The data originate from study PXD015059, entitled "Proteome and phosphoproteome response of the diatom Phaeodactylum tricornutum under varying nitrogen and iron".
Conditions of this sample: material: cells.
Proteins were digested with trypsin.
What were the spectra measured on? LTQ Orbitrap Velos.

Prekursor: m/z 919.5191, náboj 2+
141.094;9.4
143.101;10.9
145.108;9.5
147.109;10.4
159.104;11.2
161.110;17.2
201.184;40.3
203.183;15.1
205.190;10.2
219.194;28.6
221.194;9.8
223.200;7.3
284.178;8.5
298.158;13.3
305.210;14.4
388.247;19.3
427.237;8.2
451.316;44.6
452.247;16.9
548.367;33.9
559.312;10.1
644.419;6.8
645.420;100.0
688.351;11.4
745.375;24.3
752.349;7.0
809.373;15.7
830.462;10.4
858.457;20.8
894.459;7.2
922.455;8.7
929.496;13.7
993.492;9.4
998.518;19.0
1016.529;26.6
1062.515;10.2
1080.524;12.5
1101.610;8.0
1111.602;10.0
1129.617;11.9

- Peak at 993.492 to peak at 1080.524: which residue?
  Gap of 87.032 observed, consistent with residue mass 87.032 for serine (S).

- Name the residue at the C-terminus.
  K = lysine.

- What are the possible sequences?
  [iTRAQ8plex]-M[Oxidation]GNEGIASLPPK[iTRAQ8plex] (99%)

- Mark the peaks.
  305.210 [intact tag], 451.316 [y_1], 452.247 [b_1], 548.367 [y_2], 559.312 [b_3-CH4SO], 645.420 [y_3], 688.351 [b_4-CH4SO], 745.375 [b_5-CH4SO], 752.349 [b_4], 809.373 [b_5], 858.457 [b_6-CH4SO], 894.459 [a_6], 922.455 [b_6], 929.496 [b_7-CH4SO], 993.492 [b_7], 1016.529 [b_8-CH4SO], 1062.515 [b_8-H2O], 1080.524 [b_8]